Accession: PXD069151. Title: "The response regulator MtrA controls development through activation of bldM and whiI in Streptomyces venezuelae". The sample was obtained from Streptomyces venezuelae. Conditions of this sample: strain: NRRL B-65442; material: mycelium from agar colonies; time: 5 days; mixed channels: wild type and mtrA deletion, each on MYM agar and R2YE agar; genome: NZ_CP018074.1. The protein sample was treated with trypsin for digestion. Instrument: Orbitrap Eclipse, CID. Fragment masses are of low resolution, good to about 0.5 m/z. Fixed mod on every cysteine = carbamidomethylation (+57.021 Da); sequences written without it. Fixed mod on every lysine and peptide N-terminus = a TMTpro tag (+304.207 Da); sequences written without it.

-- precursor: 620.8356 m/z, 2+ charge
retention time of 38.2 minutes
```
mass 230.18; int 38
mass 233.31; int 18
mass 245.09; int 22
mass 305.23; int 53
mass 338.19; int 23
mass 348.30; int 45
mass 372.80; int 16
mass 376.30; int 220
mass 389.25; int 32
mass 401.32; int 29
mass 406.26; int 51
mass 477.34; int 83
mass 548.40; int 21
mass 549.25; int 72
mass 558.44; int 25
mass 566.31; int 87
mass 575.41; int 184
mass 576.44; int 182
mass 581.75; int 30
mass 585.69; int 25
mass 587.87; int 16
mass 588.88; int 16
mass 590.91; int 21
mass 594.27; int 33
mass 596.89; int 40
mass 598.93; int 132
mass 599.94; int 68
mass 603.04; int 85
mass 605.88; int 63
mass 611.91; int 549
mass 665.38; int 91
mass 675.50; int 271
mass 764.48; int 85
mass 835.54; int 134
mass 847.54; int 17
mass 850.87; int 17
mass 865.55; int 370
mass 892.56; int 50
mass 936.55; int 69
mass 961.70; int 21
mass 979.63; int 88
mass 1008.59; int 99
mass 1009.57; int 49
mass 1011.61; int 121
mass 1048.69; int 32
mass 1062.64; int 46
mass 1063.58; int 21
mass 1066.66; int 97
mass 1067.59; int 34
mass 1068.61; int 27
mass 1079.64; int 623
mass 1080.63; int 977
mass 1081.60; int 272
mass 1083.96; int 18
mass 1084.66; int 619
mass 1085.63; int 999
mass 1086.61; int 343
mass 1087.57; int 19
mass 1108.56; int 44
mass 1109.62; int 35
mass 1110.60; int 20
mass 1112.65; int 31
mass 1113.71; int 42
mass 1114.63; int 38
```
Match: ATVVCGSSR [99%]
Elemental formula: C44[13C]7H90N14[15N]2O17S
Residues whose order the peaks leave open: none
Fragment matches: 348.30: a1 | 376.30: b1 | 389.25: y4-NH3 | 406.26: y4 | 477.34: b2 | 548.40: a3 | 549.25: y5-NH3 | 558.44: b3-H2O | 566.31: y5 | 576.44: b3 | 611.91: p-H2O 2+ | 665.38: y6 | 675.50: b4 | 764.48: y7 | 835.54: b5 | 847.54: y8-H2O | 865.55: y8 | 892.56: b6 | 961.70: b7-H2O | 979.63: b7 | 1048.69: b8-H2O | 1066.66: b8 | 1067.59: b8 isotope